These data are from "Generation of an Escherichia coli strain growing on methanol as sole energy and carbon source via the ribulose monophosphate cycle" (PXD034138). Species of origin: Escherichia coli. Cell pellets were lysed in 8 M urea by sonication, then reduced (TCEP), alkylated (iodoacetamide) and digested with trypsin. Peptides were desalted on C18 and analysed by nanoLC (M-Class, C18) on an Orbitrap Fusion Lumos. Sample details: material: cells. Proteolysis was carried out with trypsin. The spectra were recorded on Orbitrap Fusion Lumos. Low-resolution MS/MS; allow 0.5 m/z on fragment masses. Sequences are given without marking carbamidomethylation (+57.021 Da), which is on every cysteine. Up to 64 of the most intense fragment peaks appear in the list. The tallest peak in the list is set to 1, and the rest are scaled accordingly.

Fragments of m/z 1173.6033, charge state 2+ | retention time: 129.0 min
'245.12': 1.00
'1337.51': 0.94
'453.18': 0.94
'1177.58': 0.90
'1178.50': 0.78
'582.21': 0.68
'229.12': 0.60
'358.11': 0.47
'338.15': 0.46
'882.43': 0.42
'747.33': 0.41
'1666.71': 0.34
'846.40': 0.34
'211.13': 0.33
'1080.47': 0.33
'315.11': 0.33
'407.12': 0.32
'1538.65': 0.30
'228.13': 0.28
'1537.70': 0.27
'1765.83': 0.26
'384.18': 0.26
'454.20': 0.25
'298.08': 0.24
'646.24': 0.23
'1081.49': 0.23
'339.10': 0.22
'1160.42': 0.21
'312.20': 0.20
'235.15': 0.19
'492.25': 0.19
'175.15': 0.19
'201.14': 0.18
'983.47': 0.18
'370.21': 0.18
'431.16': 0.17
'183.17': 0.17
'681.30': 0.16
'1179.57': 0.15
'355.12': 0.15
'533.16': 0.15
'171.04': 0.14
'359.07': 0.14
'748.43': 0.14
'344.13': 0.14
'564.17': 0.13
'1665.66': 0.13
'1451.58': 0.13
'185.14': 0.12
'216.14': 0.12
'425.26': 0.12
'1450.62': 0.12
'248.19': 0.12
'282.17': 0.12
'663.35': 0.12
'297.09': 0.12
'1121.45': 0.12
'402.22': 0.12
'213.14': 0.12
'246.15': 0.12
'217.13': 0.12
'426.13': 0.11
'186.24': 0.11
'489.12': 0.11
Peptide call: (-17.03)-QLLDEVQSICPPHVTIMQVR
Reliability: very high
Mods: cyclisation to pyroglutamate on the N-terminus
Chemical formula: C102H168N28O31S2
Monoisotopic mass: 2345.1872 Da
Error: +2.1 ppm
Cleavages seen: 16 of 19
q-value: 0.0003
Species: Escherichia coli
Order not shown by the fragments: Q1-L3, Q18-V19
Fragment annotation:
'245.12': 1.00 n/a
'1337.51': 0.94 y11
'453.18': 0.94 b4
'1177.58': 0.90 y10
'1178.50': 0.78 y10 isotope
'582.21': 0.68 b5
'229.12': 0.60 n/a
'358.11': 0.47 n/a
'338.15': 0.46 b3
'882.43': 0.42 n/a
'747.33': 0.41 y6
'1666.71': 0.34 n/a
'846.40': 0.34 y7
'211.13': 0.33 n/a
'1080.47': 0.33 y9
'315.11': 0.33 n/a
'407.12': 0.32 n/a
'1538.65': 0.30 y13 isotope
'228.13': 0.28 n/a
'1537.70': 0.27 y13
'1765.83': 0.26 n/a
'384.18': 0.26 y3-H2O
'454.20': 0.25 b4 isotope
'298.08': 0.24 n/a
'646.24': 0.23 y5
'1081.49': 0.23 y9 isotope
'339.10': 0.22 n/a
'1160.42': 0.21 n/a
'312.20': 0.20 n/a
'235.15': 0.19 n/a
'492.25': 0.19 n/a
'175.15': 0.19 y1
'201.14': 0.18 n/a
'983.47': 0.18 y8
'370.21': 0.18 n/a
'431.16': 0.17 n/a
'183.17': 0.17 n/a
'681.30': 0.16 b6
'1179.57': 0.15 n/a
'355.12': 0.15 n/a
'533.16': 0.15 y4
'171.04': 0.14 n/a
'359.07': 0.14 n/a
'748.43': 0.14 y6 isotope
'344.13': 0.14 n/a
'564.17': 0.13 b5-H2O
'1665.66': 0.13 y14
'1451.58': 0.13 y12 isotope
'185.14': 0.12 n/a
'216.14': 0.12 n/a
'425.26': 0.12 n/a
'1450.62': 0.12 y12
'248.19': 0.12 n/a
'282.17': 0.12 n/a
'663.35': 0.12 b6-H2O
'297.09': 0.12 n/a
'1121.45': 0.12 n/a
'402.22': 0.12 y3
'213.14': 0.12 n/a
'246.15': 0.12 n/a
'217.13': 0.12 n/a
'426.13': 0.11 n/a
'186.24': 0.11 n/a
'489.12': 0.11 n/a